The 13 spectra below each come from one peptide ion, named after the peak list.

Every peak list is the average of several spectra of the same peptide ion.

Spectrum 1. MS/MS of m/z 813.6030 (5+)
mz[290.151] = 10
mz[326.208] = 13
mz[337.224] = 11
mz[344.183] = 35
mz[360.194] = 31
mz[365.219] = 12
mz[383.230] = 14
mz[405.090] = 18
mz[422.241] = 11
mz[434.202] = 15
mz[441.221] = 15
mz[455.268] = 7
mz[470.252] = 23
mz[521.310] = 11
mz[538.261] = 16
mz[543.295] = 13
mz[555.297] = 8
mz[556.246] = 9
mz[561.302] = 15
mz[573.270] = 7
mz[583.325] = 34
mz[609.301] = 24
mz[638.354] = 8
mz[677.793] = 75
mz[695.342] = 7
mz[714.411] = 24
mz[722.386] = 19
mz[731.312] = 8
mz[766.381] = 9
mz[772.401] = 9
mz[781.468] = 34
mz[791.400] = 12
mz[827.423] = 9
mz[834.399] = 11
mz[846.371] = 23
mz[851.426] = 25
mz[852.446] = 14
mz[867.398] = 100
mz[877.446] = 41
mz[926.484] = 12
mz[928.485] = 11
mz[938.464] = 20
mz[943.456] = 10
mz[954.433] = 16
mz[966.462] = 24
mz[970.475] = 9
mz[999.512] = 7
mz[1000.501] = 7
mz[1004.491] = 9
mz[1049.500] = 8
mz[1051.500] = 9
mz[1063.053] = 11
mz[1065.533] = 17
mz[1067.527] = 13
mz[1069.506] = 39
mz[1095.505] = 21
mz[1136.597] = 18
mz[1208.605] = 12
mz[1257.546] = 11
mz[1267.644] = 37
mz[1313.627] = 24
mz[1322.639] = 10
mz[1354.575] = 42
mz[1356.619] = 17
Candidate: AFATGLPVFMVNTNTWQTSLSLQSFNLEVPVDDHER (probable, 90%)
Theoretical neutral mass: 4062.9786 Da; Matched intensity: 22%
Ion assignments: 290.151 [b3] | 434.202 [y7++] | 441.221 [y3] | 543.295 [b6-H2O] | 556.246 [y4] | 561.302 [b6] | 834.399 [y14-NH3++] | 867.398 [y7] | 966.462 [y8] | 999.512 [y17++] | 1095.505 [y9] | 1208.605 [y10] | 1322.639 [y11]

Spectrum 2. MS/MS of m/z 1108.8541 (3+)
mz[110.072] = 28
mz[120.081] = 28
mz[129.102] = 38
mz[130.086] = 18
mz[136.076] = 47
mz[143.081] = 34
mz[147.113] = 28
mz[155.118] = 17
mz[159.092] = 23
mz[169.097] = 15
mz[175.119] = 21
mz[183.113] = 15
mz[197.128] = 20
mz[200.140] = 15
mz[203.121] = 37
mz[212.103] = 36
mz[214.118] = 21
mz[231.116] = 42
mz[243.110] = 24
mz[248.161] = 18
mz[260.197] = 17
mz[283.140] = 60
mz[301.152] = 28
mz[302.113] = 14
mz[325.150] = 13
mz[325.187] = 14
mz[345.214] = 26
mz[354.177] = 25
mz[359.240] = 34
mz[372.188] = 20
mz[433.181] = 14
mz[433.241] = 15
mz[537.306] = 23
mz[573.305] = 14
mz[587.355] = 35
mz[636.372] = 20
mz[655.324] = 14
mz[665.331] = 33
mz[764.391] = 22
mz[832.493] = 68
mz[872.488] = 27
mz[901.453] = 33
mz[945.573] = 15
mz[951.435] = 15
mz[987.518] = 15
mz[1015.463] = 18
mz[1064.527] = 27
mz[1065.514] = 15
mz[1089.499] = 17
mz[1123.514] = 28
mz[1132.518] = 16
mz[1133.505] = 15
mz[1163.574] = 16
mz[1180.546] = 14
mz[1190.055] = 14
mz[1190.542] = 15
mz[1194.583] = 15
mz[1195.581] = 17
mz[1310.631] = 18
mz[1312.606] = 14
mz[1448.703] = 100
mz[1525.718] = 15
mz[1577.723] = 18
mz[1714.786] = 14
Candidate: AAASALTDNIC(+57.02)FIDFHEPGSGYDAVDIDLAR (probable, 90%)
Theoretical neutral mass: 3323.5405 Da; Matched intensity: 35%
Ion assignments: 110.072 [immonium H] | 120.081 [immonium F] | 136.076 [immonium Y] | 143.081 [b2] | 175.119 [y1] | 214.118 [b3] | 283.140 [b4-H2O] | 301.152 [b4] | 354.177 [b5-H2O] | 359.240 [y3] | 372.188 [b5] | 587.355 [y5] | 872.488 [y8] | 987.518 [y9] | 1312.606 [y23++] | 1448.703 [y14]

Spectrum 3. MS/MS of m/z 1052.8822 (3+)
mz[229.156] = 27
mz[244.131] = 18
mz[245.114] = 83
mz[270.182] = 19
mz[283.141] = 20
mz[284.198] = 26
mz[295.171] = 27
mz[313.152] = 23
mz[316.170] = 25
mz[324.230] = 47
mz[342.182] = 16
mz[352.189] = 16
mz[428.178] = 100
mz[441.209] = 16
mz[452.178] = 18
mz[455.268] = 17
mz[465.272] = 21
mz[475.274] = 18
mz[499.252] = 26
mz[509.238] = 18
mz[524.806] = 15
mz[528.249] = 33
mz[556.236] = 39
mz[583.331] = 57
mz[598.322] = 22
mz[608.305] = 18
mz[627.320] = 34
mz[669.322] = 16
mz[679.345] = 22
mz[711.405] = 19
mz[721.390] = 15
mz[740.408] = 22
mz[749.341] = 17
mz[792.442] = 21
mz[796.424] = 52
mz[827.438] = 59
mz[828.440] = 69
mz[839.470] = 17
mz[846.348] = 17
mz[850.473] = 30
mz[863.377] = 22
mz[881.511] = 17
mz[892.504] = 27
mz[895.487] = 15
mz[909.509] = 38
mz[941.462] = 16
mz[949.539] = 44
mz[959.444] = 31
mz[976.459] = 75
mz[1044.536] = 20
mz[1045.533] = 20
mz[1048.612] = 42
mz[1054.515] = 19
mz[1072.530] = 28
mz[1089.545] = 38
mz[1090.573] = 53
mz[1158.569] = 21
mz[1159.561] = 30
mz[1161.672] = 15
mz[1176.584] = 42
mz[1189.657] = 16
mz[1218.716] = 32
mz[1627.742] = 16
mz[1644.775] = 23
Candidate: ALMMSTNNILSPANGEPIIVPSQDVVLGLY (probable, 90%)
Theoretical neutral mass: 3155.6247 Da; Matched intensity: 42%
Ion assignments: 270.182 [int(VLG)] | 283.141 [int(PAN)] | 284.198 [int(LGL)] | 295.171 [y2] | 313.152 [int(PSQ)] | 316.170 [b3] | 324.230 [int(PII)] | 342.182 [int(NNI)] | 352.189 [y3] | 428.178 [int(PSQD)] | 455.268 [int(NNIL)] | 465.272 [y4] | 749.341 [b7] | 846.348 [b8-NH3] | 863.377 [b8] | 959.444 [b9-NH3] | 976.459 [b9] | 1072.530 [b10-NH3] | 1089.545 [b10] | 1090.573 [y10] | 1158.569 [b11-H2O] | 1159.561 [b11-NH3] | 1176.584 [b11] | 1189.657 [y11] | 1627.742 [b16-NH3] | 1644.775 [b16]

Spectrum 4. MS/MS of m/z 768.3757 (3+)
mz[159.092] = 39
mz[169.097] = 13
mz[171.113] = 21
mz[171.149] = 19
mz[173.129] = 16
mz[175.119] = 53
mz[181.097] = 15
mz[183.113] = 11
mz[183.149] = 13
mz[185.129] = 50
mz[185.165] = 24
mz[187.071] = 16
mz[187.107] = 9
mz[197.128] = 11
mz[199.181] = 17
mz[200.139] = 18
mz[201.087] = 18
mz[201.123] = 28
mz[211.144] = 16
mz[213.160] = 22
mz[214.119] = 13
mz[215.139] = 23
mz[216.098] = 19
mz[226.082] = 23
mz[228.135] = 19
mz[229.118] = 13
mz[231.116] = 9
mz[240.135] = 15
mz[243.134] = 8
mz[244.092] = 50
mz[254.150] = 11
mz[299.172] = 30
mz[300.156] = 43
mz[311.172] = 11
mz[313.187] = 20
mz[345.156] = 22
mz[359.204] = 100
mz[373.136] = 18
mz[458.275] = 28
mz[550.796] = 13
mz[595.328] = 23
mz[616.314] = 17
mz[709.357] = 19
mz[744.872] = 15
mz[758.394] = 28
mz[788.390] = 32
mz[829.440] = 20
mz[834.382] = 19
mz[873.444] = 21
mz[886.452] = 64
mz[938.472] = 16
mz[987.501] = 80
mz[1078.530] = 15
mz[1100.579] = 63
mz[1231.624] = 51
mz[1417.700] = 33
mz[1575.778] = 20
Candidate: ALN(+0.98)EEGISAWMLTGAYHVPSR (secure, 99%)
Theoretical neutral mass: 2302.1052 Da; Matched intensity: 65%
Ion assignments: 159.092 [immonium W] | 171.113 [int(GI)] | 173.129 [int(IS-CO)] | 175.119 [y1] | 183.113 [int(IS-H2O)] | 185.129 [b2] | 187.071 [int(EG)] | 197.128 [int(VP)] | 201.123 [int(IS)] | 215.139 [int(LT)] | 229.118 [int(LN(+0.98))] | 300.156 [b3] | 345.156 [int(SAW)] | 359.204 [y3] | 458.275 [y4] | 550.796 [y10++] | 595.328 [y5] | 616.314 [y11++] | 709.357 [y12++] | 744.872 [y13++] | 758.394 [y6] | 788.390 [y14++] | 829.440 [y7] | 873.444 [y16++] | 886.452 [y8] | 987.501 [y9] | 1100.579 [y10] | 1231.624 [y11] | 1575.778 [y14]

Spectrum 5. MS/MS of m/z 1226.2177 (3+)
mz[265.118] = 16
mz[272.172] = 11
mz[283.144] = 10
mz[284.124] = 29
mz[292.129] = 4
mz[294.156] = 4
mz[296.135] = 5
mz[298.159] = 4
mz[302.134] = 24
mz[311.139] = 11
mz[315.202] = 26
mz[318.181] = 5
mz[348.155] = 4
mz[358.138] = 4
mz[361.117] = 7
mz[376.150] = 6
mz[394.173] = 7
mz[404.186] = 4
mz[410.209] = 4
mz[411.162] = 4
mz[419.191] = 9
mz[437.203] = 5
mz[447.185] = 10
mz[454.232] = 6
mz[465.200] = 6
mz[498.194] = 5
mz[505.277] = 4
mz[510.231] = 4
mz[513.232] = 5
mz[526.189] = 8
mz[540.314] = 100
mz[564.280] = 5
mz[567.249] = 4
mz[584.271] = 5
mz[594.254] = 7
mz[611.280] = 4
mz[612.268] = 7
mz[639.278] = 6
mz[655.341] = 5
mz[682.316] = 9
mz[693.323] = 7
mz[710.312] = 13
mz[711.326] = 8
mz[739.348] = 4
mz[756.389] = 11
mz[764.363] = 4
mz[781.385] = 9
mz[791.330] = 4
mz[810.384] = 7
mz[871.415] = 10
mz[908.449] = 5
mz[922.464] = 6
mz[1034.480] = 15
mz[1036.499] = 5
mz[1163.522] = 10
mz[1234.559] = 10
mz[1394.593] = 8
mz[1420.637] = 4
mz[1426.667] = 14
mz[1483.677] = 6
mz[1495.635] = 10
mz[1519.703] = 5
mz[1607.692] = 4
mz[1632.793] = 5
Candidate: AETYFVALDDTGHVINSGYQTC(+57.02)AEYDTDPQAPK (secure, 99%)
Theoretical neutral mass: 3675.6311 Da; Matched intensity: 67%
Ion assignments: 265.118 [int(TY)] | 283.144 [int(YF-CO)] | 284.124 [b3-H2O] | 292.129 [int(YQ)] | 294.156 [int(GHV)] | 296.135 [int(TGH)] | 302.134 [b3] | 311.139 [int(YF)] | 315.202 [y3] | 318.181 [int(FVA)] | 361.117 [int(C(+57.02)AE)] | 410.209 [int(YFV)] | 411.162 [int(DTGH)] | 437.203 [a4] | 447.185 [b4-H2O] | 465.200 [b4] | 540.314 [y5] | 584.271 [a5] | 594.254 [b5-H2O] | 612.268 [b5] | 655.341 [y6] | 693.323 [b6-H2O] | 756.389 [y7] | 764.363 [b7-H2O] | 871.415 [y8] | 1034.480 [y9] | 1163.522 [y10] | 1234.559 [y11] | 1394.593 [y12] | 1420.637 [b13] | 1495.635 [y13] | 1519.703 [b14] | 1632.793 [b15]

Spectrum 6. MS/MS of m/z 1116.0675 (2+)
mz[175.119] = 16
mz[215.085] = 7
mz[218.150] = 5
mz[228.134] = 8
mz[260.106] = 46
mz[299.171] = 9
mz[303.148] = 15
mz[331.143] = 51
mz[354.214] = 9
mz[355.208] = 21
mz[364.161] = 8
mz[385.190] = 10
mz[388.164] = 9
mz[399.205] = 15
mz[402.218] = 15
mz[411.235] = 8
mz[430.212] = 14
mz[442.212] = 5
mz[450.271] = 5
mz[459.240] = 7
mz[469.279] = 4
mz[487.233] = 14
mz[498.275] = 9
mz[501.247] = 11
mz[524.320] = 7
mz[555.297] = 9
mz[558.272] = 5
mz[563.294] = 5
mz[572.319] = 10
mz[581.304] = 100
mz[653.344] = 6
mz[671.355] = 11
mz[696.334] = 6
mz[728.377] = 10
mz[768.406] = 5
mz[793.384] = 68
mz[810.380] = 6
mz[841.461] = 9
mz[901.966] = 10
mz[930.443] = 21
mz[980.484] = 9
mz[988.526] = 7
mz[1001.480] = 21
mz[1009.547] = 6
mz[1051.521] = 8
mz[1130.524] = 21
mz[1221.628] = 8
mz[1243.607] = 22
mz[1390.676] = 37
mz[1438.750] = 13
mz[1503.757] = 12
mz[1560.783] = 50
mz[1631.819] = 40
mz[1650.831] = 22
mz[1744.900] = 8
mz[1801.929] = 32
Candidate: AGMAVGLAGLFIEAHPDPEHAK (secure, 99%)
Theoretical neutral mass: 2230.1205 Da; Matched intensity: 80%
Ion assignments: 218.150 [y2] | 228.134 [int(AVG)] | 260.106 [b3] | 299.171 [int(GLAG)] | 303.148 [a4] | 331.143 [b4] | 355.208 [y3] | 364.161 [int(PEH)] | 402.218 [a5] | 430.212 [b5] | 459.240 [a6] | 487.233 [b6] | 563.294 [y5-H2O] | 581.304 [y5] | 653.344 [b8-H2O] | 671.355 [b8] | 696.334 [y6] | 728.377 [b9] | 768.406 [b16++] | 793.384 [y7] | 841.461 [b10] | 930.443 [y8] | 988.526 [b11] | 1001.480 [y9] | 1130.524 [y10] | 1243.607 [y11] | 1390.676 [y12] | 1438.750 [b15] | 1503.757 [y13] | 1560.783 [y14] | 1631.819 [y15] | 1650.831 [b17] | 1744.900 [y16] | 1801.929 [y17]

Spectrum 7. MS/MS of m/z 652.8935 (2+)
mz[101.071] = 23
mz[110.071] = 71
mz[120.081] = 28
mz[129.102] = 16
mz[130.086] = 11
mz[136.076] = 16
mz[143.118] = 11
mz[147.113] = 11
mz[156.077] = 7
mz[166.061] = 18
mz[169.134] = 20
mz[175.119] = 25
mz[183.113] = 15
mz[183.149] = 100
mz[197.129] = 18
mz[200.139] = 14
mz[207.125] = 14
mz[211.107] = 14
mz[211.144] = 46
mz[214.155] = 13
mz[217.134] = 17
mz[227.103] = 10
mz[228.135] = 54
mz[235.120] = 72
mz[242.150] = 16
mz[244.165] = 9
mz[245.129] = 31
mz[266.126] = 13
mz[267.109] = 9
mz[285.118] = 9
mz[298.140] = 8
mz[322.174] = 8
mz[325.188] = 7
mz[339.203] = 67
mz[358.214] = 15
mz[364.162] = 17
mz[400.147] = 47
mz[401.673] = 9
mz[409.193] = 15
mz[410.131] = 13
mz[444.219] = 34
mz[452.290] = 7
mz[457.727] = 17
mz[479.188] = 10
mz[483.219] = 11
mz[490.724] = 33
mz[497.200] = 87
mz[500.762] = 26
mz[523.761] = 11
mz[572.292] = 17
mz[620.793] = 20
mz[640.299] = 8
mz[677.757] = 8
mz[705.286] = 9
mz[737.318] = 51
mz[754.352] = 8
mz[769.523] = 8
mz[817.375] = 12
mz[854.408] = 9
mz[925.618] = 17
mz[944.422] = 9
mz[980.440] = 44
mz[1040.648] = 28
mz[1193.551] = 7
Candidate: AGHNGVLAALLLR (probable, 90%)
Theoretical neutral mass: 1303.7725 Da; Matched intensity: 11%
Ion assignments: 101.071 [a2] | 110.071 [immonium H] | 175.119 [y1] | 266.126 [b3] | 769.523 [y7] | 925.618 [y9]

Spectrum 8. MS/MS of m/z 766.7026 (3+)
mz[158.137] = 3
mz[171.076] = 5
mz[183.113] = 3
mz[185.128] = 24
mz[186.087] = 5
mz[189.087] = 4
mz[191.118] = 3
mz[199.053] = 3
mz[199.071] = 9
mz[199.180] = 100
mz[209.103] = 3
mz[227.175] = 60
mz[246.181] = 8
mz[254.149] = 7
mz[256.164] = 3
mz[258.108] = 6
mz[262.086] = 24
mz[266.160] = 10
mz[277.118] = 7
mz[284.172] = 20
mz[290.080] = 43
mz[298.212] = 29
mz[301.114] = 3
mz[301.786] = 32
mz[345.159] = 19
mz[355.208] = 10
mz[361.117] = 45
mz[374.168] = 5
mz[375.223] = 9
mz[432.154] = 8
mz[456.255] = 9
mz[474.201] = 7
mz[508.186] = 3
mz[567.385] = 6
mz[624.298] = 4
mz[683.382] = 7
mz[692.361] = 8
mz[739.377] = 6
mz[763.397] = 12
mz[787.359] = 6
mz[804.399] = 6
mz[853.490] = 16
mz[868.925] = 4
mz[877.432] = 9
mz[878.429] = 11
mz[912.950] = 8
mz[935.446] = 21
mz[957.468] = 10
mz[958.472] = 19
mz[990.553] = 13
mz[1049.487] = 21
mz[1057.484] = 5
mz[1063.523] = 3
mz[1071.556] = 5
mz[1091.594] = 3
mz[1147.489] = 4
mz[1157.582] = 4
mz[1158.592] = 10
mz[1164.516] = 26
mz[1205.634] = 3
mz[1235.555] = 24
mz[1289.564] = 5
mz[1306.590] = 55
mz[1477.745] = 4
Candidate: AIC(+57.02)EAFESANNTHGLNLTAHK (secure, 99%)
Theoretical neutral mass: 2297.0859 Da; Matched intensity: 20%
Ion assignments: 185.128 [b2] | 266.160 [y2-H2O] | 284.172 [y2] | 345.159 [b3] | 355.208 [y3] | 456.255 [y4] | 474.201 [b4] | 683.382 [y6] | 739.377 [y14++] | 853.490 [y8] | 868.925 [y16-NH3++] | 877.432 [y16++] | 912.950 [y17++] | 990.553 [y9] | 1057.484 [y19++] | 1091.594 [y10] | 1205.634 [y11] | 1477.745 [y14]

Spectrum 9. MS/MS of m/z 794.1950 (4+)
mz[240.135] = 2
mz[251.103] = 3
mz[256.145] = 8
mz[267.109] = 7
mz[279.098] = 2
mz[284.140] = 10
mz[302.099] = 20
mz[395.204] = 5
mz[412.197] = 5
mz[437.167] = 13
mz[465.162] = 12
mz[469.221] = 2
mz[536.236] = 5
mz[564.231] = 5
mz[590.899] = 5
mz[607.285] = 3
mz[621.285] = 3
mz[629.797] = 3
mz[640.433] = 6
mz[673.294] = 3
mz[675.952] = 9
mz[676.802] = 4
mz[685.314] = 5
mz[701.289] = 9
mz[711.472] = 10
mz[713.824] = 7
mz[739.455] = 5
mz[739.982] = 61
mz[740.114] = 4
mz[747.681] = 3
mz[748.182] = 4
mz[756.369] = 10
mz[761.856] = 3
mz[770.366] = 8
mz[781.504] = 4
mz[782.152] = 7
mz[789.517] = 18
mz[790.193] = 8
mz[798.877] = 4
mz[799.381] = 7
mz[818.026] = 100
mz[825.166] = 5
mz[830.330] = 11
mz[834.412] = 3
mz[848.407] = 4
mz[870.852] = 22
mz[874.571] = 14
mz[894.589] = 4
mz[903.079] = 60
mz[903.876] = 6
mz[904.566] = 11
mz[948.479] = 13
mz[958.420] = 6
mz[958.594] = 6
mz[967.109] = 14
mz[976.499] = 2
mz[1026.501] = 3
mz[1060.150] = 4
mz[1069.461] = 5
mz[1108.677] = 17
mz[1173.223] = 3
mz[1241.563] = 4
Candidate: ADDYVHEKPWQGIGVGAAVGLVLGLLLARR (secure, 99%)
Theoretical neutral mass: 3172.7509 Da; Matched intensity: 88%
Ion assignments: 251.103 [int(DY-CO)] | 256.145 [int(PW-CO)] | 267.109 [int(HE)] | 279.098 [int(DY)] | 284.140 [int(PW)] | 302.099 [b3] | 395.204 [int(HEK)] | 412.197 [int(PWQ)] | 437.167 [a4] | 465.162 [b4] | 469.221 [int(PWQG)] | 536.236 [a5] | 564.231 [b5] | 590.899 [y11++] | 621.285 [b10++] | 640.433 [y12++] | 673.294 [a6] | 675.952 [y13++] | 676.802 [b11-NH3++] | 685.314 [b11++] | 701.289 [b6] | 711.472 [y14++] | 713.824 [b12++] | 739.455 [y22+++] | 739.982 [y15++] | 747.681 [y28++++] | 761.856 [b13-NH3++] | 770.366 [b13++] | 781.504 [y7-NH3] | 782.152 [y23+++] | 789.517 [y16++] | 798.877 [b14++] | 799.381 [b14++ 13C] | 818.026 [y17++] | 825.166 [y24+++] | 830.330 [b7] | 848.407 [b15++] | 870.852 [y25+++] | 874.571 [y18++] | 894.589 [y8-NH3] | 903.079 [y19++] | 903.876 [y26+++] | 958.420 [b8] | 958.594 [y20-NH3++] | 967.109 [y20++] | 1060.150 [y21++] | 1108.677 [y22++] | 1241.563 [b10]

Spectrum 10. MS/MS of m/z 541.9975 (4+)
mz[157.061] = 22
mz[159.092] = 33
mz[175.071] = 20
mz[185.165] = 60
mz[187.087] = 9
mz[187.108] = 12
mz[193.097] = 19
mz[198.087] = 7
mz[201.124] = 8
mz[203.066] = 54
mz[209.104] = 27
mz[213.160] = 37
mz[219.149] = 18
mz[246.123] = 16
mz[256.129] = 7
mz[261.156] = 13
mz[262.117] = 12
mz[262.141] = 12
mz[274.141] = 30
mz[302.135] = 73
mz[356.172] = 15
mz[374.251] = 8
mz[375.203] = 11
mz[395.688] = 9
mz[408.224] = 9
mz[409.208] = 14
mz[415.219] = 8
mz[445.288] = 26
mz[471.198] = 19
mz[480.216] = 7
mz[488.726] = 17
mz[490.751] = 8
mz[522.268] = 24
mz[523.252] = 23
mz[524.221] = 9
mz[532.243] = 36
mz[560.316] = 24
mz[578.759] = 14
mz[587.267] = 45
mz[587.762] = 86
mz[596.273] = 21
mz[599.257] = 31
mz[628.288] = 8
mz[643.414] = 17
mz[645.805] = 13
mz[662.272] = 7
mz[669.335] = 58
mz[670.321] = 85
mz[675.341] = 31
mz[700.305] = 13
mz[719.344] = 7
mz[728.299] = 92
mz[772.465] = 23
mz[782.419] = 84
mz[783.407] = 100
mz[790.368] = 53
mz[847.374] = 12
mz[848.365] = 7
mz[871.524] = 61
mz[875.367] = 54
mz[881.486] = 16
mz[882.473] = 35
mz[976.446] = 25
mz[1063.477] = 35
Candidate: AHFDAGEFVQSWDDDAARK (secure, 99%)
Theoretical neutral mass: 2163.9610 Da; Matched intensity: 43%
Ion assignments: 159.092 [immonium W] | 209.104 [b2] | 356.172 [b3] | 374.251 [y3] | 375.203 [int(FVQ)] | 395.688 [y7++] | 445.288 [y4] | 471.198 [b4] | 480.216 [y8-NH3++] | 488.726 [y8++] | 524.221 [b5-H2O] | 532.243 [y9++] | 560.316 [y5] | 587.267 [y10-H2O++] | 587.762 [y10-NH3++] | 596.273 [y10++] | 599.257 [b6] | 645.805 [y11++] | 675.341 [y6] | 700.305 [a7] | 719.344 [y12++] | 728.299 [b7] | 790.368 [y7] | 847.374 [a8] | 848.365 [a8 13C] | 875.367 [b8] | 976.446 [y8] | 1063.477 [y9]

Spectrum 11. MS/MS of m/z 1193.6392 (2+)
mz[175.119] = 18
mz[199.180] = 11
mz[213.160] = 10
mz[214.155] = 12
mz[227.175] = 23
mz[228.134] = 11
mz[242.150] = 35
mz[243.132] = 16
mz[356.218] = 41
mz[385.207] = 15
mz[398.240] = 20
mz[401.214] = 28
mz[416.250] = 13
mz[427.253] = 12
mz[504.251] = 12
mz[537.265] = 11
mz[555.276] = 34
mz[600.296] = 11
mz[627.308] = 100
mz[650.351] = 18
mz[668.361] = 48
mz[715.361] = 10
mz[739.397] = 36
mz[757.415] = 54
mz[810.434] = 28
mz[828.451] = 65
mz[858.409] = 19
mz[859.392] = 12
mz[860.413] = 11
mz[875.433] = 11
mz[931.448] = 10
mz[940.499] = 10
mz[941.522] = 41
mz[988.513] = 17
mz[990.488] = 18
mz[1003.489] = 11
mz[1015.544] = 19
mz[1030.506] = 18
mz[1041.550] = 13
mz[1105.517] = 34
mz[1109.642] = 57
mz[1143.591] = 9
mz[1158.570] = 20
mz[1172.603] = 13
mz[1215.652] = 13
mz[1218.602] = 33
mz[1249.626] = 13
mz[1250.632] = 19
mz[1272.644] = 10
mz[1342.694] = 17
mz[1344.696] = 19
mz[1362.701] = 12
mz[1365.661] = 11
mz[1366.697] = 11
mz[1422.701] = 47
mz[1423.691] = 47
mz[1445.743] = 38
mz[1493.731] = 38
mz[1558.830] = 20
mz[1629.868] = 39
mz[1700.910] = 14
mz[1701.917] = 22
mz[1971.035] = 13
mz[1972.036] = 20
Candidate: AALESTLAAITESLKEGDAVQLVG (probable, 90%)
Theoretical neutral mass: 2385.2639 Da; Matched intensity: 39%
Ion assignments: 385.207 [b4] | 398.240 [y4-H2O] | 416.250 [y4] | 555.276 [b6-H2O] | 668.361 [b7-H2O] | 739.397 [b8-H2O] | 757.415 [b8] | 810.434 [b9-H2O] | 828.451 [b9] | 941.522 [b10] | 1015.544 [y10] | 1041.550 [b21-NH3++] | 1215.652 [y12] | 1344.696 [y13] | 1445.743 [y14] | 1558.830 [y15] | 1629.868 [y16] | 1700.910 [y17] | 1701.917 [y17 13C] | 1971.035 [b20] | 1972.036 [b20 13C]

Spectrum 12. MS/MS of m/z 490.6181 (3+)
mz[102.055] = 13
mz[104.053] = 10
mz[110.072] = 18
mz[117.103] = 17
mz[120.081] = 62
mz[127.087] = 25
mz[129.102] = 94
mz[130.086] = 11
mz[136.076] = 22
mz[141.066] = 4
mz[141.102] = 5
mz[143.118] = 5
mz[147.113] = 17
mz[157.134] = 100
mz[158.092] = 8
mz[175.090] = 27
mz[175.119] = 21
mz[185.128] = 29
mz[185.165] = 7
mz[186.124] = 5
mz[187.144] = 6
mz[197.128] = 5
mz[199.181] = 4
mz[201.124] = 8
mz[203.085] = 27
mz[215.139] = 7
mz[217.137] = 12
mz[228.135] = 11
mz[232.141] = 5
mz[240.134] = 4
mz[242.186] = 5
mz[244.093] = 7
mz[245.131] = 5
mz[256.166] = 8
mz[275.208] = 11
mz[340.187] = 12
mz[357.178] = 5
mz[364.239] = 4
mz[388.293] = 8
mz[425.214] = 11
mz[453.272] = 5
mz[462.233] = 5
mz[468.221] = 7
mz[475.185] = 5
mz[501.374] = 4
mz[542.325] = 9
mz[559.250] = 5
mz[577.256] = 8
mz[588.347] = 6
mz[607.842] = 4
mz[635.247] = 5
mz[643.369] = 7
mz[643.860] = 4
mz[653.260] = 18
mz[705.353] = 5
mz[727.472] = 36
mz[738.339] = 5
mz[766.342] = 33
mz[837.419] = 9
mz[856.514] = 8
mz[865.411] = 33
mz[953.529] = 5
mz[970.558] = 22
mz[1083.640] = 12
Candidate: AIAMLNEPEIIKK (secure, 99%)
Theoretical neutral mass: 1468.8323 Da; Matched intensity: 47%
Ion assignments: 102.055 [immonium E] | 104.053 [immonium M] | 129.102 [y1-H2O] | 130.086 [y1-NH3] | 147.113 [y1] | 157.134 [a2] | 185.128 [b2] | 256.166 [b3] | 275.208 [y2] | 340.187 [int(PEI)] | 357.178 [int(LNE)] | 364.239 [y6++] | 388.293 [y3] | 453.272 [int(PEII)] | 501.374 [y4] | 542.325 [y9++] | 607.842 [y10++] | 643.369 [y11++] | 643.860 [y11++ 13C] | 727.472 [y6] | 856.514 [y7] | 953.529 [y8-NH3] | 970.558 [y8] | 1083.640 [y9]

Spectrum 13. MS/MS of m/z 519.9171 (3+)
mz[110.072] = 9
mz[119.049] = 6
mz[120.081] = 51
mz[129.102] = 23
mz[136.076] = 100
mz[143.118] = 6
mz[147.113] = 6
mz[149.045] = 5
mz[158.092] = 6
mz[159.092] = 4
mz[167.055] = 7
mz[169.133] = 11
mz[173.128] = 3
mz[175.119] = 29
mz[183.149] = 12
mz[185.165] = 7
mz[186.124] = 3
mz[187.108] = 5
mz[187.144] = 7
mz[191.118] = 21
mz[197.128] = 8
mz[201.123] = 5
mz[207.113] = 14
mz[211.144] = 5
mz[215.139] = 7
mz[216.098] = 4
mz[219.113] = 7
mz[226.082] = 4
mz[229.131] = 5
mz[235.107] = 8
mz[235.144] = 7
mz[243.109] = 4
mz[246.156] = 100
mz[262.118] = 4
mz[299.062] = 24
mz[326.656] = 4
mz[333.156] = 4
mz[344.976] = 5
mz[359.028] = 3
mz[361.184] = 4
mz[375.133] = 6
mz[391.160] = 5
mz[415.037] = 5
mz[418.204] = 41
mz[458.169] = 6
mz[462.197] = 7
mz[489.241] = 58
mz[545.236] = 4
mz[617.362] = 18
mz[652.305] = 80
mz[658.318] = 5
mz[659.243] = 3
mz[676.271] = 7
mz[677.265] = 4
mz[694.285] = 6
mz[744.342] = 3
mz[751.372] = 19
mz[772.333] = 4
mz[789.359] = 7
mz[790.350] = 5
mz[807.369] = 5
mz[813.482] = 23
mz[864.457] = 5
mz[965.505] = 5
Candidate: AFNEMTLVYAGDAR (secure, 99%)
Theoretical neutral mass: 1556.7293 Da; Matched intensity: 73%
Ion assignments: 120.081 [immonium F] | 136.076 [immonium Y] | 158.092 [y1-NH3] | 175.119 [y1] | 187.144 [int(TL-CO)] | 191.118 [a2] | 197.128 [int(TL-H2O)] | 207.113 [int(YA-CO)] | 215.139 [int(TL)] | 219.113 [b2] | 229.131 [y2-NH3] | 235.107 [int(YA)] | 246.156 [y2] | 262.118 [int(FN)] | 326.656 [y6++] | 333.156 [b3] | 361.184 [y3] | 375.133 [int(NEM)] | 391.160 [int(FNE)] | 418.204 [y4] | 462.197 [b4] | 489.241 [y5] | 652.305 [y6] | 676.271 [b6-H2O] | 677.265 [b6-NH3] | 694.285 [b6] | 751.372 [y7] | 789.359 [b7-H2O] | 790.350 [b7-NH3] | 807.369 [b7] | 864.457 [y8] | 965.505 [y9]

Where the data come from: Sample: Escherichia coli. The experiment used HCD for fragmentation.